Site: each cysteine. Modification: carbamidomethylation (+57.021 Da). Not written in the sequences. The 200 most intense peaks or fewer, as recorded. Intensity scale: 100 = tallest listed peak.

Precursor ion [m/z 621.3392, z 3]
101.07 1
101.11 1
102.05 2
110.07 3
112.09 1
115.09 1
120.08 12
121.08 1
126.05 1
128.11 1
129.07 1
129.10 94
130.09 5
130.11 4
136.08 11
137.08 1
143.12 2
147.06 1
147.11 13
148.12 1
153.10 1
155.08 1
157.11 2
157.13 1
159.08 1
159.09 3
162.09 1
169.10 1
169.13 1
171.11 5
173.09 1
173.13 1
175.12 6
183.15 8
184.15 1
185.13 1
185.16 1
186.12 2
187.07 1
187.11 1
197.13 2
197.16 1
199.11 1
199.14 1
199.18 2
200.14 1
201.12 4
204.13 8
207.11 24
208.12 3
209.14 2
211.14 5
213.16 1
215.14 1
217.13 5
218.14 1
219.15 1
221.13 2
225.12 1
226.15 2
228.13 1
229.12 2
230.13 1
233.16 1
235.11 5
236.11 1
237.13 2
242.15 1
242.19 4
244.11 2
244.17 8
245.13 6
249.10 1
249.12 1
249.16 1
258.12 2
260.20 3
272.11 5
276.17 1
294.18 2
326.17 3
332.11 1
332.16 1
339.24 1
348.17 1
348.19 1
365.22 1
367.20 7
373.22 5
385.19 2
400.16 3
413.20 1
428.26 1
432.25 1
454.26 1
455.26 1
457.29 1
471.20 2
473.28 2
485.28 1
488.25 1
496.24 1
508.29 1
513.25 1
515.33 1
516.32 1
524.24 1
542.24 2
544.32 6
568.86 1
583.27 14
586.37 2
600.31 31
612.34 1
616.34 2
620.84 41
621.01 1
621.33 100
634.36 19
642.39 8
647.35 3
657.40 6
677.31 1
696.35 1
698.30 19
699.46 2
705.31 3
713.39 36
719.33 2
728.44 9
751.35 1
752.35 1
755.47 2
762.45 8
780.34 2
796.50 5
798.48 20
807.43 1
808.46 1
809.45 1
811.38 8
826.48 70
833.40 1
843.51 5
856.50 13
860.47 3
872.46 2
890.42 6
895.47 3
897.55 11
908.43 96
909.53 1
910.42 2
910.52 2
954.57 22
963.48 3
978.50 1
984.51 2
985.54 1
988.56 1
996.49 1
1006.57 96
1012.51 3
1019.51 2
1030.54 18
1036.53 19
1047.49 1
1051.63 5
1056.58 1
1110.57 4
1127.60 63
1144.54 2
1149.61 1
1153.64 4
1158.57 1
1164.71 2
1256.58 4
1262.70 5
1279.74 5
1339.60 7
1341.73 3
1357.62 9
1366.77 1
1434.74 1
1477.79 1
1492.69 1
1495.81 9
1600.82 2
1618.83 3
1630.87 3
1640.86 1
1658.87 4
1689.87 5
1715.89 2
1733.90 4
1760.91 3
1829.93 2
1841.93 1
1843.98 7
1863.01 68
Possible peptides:
#1 RTAVGDLLKPLN[Deamidated]SEYGK	99%
Modified residues: deamidation on N12
Molecular formula: C82H136N22O27
Precursor mass error: +0.7 ppm
Intensity explained: 49%
Bonds covered: 13 of 16
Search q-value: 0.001
Stretches of unproven order: R1-V4
Ion assignments: 147.11 is y1, 204.13 is y2, 367.20 is y3, 496.24 is y4, 583.27 is y5, 698.30 is y6, 811.38 is y7, 908.43 is y8, 1036.53 is y9, 1149.61 is y10, 1262.70 is y11, 1434.74 is y13, 428.26 is b4, 485.28 is b5, 600.31 is b6, 713.39 is b7, 826.48 is b8, 954.57 is b9, 1051.63 is b10, 1164.71 is b11, 1279.74 is b12, 1366.77 is b13, 1495.81 is b14, 1658.87 is b15, 1715.89 is b16, 129.10 is y1-H2O, 130.09 is y1-NH3, 186.12 is y2-H2O, 187.11 is y2-NH3, 890.42 is y8-H2O, 1019.51 is y9-NH3, 348.19 is b7-H2O 2+, 808.46 is b8-H2O, 809.45 is b8-NH3, 1477.79 is b14-H2O, 1640.86 is b15-H2O, 457.29 is a5, 798.48 is a8, 621.33 is precursor 3+, 228.13 is internal AVG, 326.17 is internal PLN[Deamidated], 332.11 is internal N[Deamidated]SE, 339.24 is internal LKP, 413.20 is internal PLN[Deamidated]S, 454.26 is internal KPLN[Deamidated], 542.24 is internal PLN[Deamidated]SE, 705.31 is internal PLN[Deamidated]SEY, 101.11 is imm K, 102.05 is imm E, 112.09 is imm R-NH3, 136.08 is imm Y, 130.11 is y1-H2O M+1, 137.08 is imm Y M+1, 148.12 is y1 M+1

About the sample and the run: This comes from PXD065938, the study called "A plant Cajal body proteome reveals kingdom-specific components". Origin (species): Nicotiana benthamiana. Experimental condition: material: leaf nuclear fractions and isolated Cajal bodies; extract: fluorescence-activated sorted nuclei and particles, crosslink reversed; method: label-free, Orbitrap Exploris 480, top20 HCD; pooled peak list. Proteolysis was carried out with trypsin. The peak lists were processed by MaxQuant, which moves fragments of known charge to their 1+ m/z.